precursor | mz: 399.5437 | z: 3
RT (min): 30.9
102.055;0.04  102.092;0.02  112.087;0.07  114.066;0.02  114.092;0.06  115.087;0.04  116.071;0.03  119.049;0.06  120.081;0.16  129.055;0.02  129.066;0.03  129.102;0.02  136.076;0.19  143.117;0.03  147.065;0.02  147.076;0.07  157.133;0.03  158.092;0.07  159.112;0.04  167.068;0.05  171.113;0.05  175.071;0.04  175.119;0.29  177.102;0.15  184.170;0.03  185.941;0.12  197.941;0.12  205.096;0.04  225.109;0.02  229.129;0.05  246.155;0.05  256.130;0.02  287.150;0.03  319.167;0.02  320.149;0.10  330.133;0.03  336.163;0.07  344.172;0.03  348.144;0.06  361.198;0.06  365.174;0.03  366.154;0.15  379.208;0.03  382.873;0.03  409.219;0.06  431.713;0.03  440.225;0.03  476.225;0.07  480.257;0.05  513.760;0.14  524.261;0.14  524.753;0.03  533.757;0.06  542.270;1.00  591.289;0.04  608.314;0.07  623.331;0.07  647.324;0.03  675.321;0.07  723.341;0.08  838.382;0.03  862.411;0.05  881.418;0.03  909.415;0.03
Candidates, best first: {"IGFRDQAYAR": 0.99}
Mods: none; Monoisotopic mass: 1195.6098 Da; Share of listed intensity explained: 60%; Bond coverage: 9 of 9; Measured neutral mass: 1195.609 Da; Order taken from the database: none
Annotated peaks: imm(R-NH3) = 112.087 | imm(F) = 120.081 | imm(Y) = 136.076 | a2 = 143.117 | y1-NH3 = 158.092 | b2 = 171.113 | y1 = 175.119 | GF-CO internal = 177.102 | GF internal = 205.096 | y2-NH3 = 229.129 | y2 = 246.155 | GFR internal = 361.198 | y3 = 409.219 | y7-NH3^2 = 431.713 | y7^2 = 440.225 | GFRD internal = 476.225 | y4 = 480.257 | y8^2 = 513.760 | y9-NH3^2 = 533.757 | y9^2 = 542.270 | y5-NH3 = 591.289 | y5 = 608.314 | y6 = 723.341 | y7-NH3 = 862.411

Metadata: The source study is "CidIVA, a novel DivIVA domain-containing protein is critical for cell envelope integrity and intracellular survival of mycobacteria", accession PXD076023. Proteins were digested with trypsin. MS2 spectra: HCD, acquired on orbitrap.